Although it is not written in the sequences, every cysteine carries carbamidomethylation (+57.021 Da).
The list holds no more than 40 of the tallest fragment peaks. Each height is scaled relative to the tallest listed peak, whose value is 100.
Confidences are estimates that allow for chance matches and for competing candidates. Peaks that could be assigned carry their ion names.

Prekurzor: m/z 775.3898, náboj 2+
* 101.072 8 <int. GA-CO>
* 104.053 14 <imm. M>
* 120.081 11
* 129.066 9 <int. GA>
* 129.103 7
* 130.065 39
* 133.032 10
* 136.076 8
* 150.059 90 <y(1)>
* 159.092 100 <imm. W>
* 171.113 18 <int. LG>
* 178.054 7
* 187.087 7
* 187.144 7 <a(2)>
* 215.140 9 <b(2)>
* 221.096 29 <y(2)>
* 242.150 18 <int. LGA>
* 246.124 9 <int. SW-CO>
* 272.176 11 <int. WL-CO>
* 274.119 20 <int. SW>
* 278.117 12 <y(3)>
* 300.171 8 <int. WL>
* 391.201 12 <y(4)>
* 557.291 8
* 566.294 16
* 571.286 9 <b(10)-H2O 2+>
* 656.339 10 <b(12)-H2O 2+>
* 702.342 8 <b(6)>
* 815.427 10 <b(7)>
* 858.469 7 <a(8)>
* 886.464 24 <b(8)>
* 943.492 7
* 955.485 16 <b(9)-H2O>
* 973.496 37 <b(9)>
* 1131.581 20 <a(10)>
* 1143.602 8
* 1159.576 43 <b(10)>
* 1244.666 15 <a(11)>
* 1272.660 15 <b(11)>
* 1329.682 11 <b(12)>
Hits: {"LTDSRELASWLGAM": "99%"}
Formula: C67H108N18O22S; Calculated monoisotopic mass: 1548.7606 Da; Precursor error: +2.8 ppm; Bond coverage: 9 of 13; Measured neutral mass: 1548.765 Da; Termini: one end was not made by the enzyme

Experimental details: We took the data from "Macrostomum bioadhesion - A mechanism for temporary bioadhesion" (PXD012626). Organism: Macrostomum lignano. Conditions of this sample: strain: DV1; material: tail tissue; extract: deglycosylated. The digest was prepared with Lys-N. Peptides were fragmented with HCD and the spectra were recorded on Q Exactive.